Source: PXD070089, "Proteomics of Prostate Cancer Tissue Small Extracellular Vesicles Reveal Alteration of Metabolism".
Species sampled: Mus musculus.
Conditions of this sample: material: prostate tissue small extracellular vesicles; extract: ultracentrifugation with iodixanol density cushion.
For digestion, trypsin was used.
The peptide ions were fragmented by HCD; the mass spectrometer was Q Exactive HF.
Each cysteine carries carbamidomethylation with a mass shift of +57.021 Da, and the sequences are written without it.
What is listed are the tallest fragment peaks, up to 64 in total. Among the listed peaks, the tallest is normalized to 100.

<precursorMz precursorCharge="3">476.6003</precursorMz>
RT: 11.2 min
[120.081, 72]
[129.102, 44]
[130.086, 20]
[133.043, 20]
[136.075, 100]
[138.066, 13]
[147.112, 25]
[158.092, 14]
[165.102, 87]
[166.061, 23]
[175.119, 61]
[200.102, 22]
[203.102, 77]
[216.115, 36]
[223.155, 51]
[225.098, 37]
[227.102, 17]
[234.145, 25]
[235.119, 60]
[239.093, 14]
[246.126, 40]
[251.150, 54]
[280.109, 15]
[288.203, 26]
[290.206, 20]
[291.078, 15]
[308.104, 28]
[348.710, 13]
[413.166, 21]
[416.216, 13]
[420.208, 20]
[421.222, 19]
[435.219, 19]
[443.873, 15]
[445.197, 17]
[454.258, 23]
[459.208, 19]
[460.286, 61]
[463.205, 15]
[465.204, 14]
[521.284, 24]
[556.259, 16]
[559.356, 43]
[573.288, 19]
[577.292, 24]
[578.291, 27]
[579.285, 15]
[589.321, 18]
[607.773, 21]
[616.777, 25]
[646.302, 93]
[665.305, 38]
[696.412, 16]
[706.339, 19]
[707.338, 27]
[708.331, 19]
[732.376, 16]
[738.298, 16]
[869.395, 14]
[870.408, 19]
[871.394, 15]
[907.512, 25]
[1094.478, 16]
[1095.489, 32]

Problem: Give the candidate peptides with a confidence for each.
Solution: HLAQAPNHVVVSR, very strong, 99%

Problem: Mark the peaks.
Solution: 158.09 is y1-NH3; 175.12 is y1; 223.16 is a2; 251.15 is b2; 348.71 is y6^2+; 435.22 is b8^2+; 454.26 is y8^2+; 460.29 is y4; 521.28 is b5; 559.36 is y5; 589.32 is y11^2+; 696.41 is y6; 732.38 is b7; 907.51 is y8

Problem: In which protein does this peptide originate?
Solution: Serotransferrin (Tf, Q921I1), residues 598 to 610; it is shared, with other genes numbering 1.

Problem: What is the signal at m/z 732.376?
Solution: The ion at m/z 732.376 is b7, corresponding to the first 7 residues (HLAQAPN), charge 1+.

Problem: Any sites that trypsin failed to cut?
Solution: The peptide contains none.

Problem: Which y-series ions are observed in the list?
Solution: y1, y4, y5, y6, y8 and y11.